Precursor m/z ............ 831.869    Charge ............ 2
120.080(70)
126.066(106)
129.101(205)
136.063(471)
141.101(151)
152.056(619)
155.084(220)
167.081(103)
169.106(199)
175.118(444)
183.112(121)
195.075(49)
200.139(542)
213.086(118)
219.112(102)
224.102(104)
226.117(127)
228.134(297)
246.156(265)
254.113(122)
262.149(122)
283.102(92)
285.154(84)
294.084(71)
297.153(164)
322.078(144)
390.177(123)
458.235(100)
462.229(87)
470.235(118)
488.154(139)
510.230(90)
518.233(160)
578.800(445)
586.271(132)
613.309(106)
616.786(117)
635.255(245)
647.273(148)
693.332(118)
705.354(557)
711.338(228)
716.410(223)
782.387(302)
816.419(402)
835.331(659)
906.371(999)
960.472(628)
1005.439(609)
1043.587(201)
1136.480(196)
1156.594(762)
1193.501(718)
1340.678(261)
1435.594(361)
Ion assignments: 175.118 y1; 518.233 y4; 647.273 y5; 835.331 y7; 906.371 y8; 1005.439 y9; 1136.480 y10; 1193.501 y11; 1435.594 y14; 228.134 b2; 285.154 b3; 470.235 b5; 510.230 b6-NH3; 200.139 a2
Plausible peptides:
1. NIGNAGMVAGMENNDR	0.99
Chemical formula: C64H107N23O25S2; Theoretical neutral mass: 1661.7250 Da; Bonds covered: 10 of 15; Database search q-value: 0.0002; From protein: Inositol 1,4,5-triphosphate receptor associated 2 (IRAG2, Q12912); Observed mass: 1661.723 Da

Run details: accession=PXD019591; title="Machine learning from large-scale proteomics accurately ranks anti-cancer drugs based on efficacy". Species of origin: Homo sapiens. The sample: material: cancer cell line. Digestion: trypsin. For these measurements the instrument was Q Exactive Plus.